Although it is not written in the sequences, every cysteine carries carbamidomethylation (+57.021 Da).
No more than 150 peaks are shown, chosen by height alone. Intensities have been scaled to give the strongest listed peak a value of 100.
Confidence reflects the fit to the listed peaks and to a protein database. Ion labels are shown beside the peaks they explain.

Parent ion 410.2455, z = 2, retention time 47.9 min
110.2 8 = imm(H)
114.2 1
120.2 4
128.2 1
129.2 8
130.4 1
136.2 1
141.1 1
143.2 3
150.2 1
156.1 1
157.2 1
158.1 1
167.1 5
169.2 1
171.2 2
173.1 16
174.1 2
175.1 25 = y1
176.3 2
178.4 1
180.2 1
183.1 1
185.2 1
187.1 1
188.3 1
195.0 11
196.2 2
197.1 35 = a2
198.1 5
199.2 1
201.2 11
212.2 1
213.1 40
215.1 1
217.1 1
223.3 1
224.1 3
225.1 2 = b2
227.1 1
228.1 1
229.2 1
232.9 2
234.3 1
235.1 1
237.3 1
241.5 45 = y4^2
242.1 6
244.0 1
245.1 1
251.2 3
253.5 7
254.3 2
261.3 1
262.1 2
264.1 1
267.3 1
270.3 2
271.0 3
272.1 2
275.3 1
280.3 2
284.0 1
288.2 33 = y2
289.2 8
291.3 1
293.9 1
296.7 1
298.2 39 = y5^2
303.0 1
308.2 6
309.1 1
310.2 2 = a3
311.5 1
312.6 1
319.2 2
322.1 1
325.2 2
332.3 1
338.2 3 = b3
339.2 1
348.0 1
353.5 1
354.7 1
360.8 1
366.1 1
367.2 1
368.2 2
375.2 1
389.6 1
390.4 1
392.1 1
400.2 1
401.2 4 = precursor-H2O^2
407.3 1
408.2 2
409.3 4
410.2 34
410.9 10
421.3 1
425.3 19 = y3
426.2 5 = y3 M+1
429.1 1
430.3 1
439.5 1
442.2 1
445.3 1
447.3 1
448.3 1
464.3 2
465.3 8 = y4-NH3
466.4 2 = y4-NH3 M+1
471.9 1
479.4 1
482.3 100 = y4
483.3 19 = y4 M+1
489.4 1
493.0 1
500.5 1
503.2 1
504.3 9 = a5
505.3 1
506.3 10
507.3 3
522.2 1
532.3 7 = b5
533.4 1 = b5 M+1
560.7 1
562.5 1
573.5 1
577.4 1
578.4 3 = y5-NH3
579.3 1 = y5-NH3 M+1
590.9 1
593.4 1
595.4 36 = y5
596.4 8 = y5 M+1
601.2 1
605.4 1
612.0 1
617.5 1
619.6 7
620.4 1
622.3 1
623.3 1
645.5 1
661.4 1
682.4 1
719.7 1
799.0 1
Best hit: [Gln->pyro-Glu]-QILGHLR
Confidence in the match: near certain, 99%
Other possibilities: none found
Modified residues: cyclisation to pyroglutamate on the N-terminus; Precursor error: +0.2 ppm; Matched intensity: 57%; Cleavages seen: 5 of 6; Protein match: Large ribosomal subunit protein uL13 (rplM, A9W605); Species: Methylorubrum extorquens; Precursor neutral mass: 818.476 Da; Order taken from the database: Q1-I2

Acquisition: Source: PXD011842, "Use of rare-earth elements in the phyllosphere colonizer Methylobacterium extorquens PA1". Source species: Methylorubrum extorquens PA1. Recorded for this sample: strain: PA1; material: bacterial cells. Protein cleavage by trypsin. The spectra come from Orbitrap Fusion, and fragmentation was by HCD. Fragment masses are of low resolution, good to about 0.5 m/z.